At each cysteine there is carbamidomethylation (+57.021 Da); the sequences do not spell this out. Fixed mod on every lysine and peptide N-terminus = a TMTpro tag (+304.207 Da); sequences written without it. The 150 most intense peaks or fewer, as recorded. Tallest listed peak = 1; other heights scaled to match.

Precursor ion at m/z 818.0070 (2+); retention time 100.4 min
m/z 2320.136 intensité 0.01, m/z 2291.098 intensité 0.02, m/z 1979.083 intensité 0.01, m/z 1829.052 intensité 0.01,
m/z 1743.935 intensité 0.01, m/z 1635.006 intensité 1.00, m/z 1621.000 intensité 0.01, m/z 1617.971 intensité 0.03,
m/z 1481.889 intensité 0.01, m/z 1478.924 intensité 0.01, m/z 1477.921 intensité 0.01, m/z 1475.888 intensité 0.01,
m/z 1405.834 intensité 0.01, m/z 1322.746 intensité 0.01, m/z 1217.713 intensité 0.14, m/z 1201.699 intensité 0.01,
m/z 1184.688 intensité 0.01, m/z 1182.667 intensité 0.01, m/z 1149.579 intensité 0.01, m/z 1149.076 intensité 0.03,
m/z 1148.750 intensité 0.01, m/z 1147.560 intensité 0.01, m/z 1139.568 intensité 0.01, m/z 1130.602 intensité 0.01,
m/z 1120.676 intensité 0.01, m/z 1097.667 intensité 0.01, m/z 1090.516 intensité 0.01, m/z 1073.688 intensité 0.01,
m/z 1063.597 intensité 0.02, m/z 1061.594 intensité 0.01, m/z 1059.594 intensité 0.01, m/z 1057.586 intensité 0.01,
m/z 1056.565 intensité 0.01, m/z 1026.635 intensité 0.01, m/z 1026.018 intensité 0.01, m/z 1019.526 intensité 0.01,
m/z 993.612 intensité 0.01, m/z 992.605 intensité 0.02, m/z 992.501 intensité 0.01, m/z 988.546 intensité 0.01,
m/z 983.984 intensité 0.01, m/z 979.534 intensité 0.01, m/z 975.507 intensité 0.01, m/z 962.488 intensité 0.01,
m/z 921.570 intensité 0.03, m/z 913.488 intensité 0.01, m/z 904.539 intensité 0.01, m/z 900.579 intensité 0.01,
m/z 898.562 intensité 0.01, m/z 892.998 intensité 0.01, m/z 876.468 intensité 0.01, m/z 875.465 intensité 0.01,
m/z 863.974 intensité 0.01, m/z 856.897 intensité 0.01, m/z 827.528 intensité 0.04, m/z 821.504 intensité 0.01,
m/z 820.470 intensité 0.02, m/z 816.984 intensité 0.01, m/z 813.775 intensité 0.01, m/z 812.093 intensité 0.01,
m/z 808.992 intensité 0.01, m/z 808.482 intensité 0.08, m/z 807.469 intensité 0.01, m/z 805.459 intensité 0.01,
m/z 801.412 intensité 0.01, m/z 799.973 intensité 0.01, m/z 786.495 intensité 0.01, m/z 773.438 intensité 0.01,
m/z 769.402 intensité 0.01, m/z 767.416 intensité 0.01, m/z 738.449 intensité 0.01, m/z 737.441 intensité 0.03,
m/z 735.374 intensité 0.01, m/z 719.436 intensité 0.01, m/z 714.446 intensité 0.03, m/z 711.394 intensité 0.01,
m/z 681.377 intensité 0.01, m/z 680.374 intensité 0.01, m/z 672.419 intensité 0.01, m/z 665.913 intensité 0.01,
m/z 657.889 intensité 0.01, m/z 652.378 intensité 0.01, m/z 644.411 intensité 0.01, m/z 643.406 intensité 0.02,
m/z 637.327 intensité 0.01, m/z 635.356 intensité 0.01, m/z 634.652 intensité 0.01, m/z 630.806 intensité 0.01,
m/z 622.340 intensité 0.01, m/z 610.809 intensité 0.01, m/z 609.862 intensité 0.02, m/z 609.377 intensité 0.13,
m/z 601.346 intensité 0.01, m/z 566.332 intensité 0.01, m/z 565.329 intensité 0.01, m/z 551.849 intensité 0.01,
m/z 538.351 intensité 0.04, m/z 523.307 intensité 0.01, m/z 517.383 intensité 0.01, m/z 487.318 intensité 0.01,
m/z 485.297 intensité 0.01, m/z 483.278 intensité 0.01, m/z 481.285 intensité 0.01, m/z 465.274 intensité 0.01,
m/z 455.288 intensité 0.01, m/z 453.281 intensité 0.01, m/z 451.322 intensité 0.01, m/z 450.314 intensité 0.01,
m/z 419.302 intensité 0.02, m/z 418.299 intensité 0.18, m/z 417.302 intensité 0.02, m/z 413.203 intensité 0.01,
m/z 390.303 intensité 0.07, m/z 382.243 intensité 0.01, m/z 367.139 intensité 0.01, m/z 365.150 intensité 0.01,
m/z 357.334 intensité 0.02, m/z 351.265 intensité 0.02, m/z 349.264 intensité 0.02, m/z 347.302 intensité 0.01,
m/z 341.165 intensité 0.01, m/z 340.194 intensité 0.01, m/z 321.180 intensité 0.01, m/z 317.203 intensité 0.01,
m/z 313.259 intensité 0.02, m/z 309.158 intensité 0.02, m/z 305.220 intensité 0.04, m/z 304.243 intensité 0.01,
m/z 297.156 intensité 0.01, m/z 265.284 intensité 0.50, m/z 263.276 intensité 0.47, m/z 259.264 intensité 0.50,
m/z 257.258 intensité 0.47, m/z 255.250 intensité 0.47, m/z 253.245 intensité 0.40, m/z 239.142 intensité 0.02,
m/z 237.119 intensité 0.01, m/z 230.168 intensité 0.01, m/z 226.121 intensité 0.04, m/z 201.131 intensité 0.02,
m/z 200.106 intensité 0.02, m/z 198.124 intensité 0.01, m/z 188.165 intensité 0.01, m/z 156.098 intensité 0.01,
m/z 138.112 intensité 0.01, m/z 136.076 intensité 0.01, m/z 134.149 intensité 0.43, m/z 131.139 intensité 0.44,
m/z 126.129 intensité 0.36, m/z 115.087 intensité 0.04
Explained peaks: y1 +K (451.322); y2 +S (538.351); y3 +A (609.377); y4 +Q (737.441); y5 +A (808.482); y6 +I (921.570); y7 +A (992.605); y8 +Q (1120.676); y9 +P (1217.713); b1 +I (418.299); b3 +PQ (643.406); b4 +A (714.446); b5 +I (827.528); b6 +A (898.562); b7 +Q (1026.635); b8 +A (1097.667); b9 +S (1184.688); y4-H2O (719.436); y6-NH3 (904.539); a1 (390.303); precursor (1635.006); reporter (126.129); reporter (131.139); reporter (134.149); b1 M+1 (419.302); b3 M+1 (644.411); y4 M+1 (738.449); y7 M+1 (993.612)
Sequence: IPQAIAQASK
Probability: 0.99
Could also be: none close
Modified residues: only the fixed ones | Precursor error: -1.1 ppm | Intensity explained: 45% | Bonds covered: 9 of 9 | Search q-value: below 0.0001 | From protein: NADH dehydrogenase [ubiquinone] 1 alpha subcomplex subunit 9, mitochondrial (Ndufa9, G3GUK6) | Species: Cricetulus griseus | Order not fixed by the main ion series: none

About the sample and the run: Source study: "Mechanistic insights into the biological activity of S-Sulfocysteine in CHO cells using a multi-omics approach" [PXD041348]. Sample origin: Cricetulus griseus. Cell pellets lysed in RIPA, reduced/alkylated, on-bead trypsin digestion (KingFisher), TMTpro 16plex labeling, mixed, high-pH reversed-phase fractionation; nanoLC on Aurora C18 column with timsTOF Pro in DDA-PASEF positive mode. Digestion of the proteins employed trypsin. Instrument for these spectra: timsTOF Pro.